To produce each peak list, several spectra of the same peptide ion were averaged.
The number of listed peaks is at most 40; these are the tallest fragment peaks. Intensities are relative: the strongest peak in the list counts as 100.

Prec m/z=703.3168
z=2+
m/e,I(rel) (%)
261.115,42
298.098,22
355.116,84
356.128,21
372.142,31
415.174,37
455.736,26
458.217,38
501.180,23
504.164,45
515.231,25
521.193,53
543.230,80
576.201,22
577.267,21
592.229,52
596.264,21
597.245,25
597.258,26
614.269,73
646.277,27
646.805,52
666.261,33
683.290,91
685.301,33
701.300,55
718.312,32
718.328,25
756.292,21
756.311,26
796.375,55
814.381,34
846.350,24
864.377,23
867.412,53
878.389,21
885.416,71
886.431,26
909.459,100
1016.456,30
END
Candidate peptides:
1. ADIDQASLAMENQ: almost certain
Modified residues: none
Molecular formula: C56H92N16O24S
Calculated monoisotopic mass: 1404.6191 Da
Residues whose order the peaks leave open: A1-D4, N12-Q13
Ion assignments: [(261.115, "y2"), (372.142, "y3-H2O"), (415.174, "b4"), (504.164, "y4-NH3"), (515.231, "a5"), (521.193, "y4"), (543.230, "b5"), (592.229, "y5"), (597.245, "b6-NH3"), (614.269, "b6"), (683.290, "b7-H2O"), (701.300, "b7"), (796.375, "b8-H2O"), (814.381, "b8"), (846.350, "y8-NH3"), (867.412, "b9-H2O"), (885.416, "b9"), (886.431, "b9+i"), (1016.456, "b10")]

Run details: Derived from Zea mays. Fragmentation was done with CID.